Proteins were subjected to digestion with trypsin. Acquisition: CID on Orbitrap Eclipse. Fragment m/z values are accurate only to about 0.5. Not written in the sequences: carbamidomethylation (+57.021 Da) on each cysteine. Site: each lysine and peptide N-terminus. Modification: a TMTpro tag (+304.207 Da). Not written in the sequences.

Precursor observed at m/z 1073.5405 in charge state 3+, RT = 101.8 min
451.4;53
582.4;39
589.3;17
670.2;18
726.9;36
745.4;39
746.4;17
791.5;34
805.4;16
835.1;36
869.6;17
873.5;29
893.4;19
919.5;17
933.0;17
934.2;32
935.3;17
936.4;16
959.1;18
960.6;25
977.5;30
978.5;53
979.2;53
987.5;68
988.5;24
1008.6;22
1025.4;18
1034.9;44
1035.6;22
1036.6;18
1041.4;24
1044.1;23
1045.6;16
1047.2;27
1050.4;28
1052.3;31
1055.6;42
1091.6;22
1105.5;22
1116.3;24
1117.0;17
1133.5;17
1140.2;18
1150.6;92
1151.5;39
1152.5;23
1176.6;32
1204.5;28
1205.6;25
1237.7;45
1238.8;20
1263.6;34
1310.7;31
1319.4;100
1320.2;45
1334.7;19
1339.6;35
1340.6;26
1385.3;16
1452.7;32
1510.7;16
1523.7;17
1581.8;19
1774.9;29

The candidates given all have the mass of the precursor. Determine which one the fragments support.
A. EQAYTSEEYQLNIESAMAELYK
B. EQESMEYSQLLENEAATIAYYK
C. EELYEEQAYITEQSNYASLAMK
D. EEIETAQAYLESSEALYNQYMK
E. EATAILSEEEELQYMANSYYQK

EEIETAQAYLESSEALYNQYMK, choice D. Matched b and y ions stand at 1 for A, 3 for B, 2 for C, 15 for D and 3 for E.

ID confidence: 0.99
Explained peaks:
* 451.4 = y1
* 582.4 = y2
* 745.4 = y3
* 746.4 = y3 iso1
* 791.5 = b11++
* 805.4 = b4
* 835.1 = b12++
* 869.6 = b13-H2O++
* 873.5 = y4
* 934.2 = b14-H2O++
* 977.5 = b6
* 978.5 = b15++
* 987.5 = y5
* 988.5 = y5 iso1
* 1034.9 = b16++
* 1105.5 = b7
* 1117.0 = b17++
* 1133.5 = y6-NH3
* 1150.6 = y6
* 1151.5 = y6 iso1
* 1176.6 = b8
* 1237.7 = b19++
* 1263.6 = y7
* 1319.4 = b20++
* 1334.7 = y8
* 1339.6 = b9
* 1340.6 = b9 iso1
* 1452.7 = b10
* 1581.8 = b11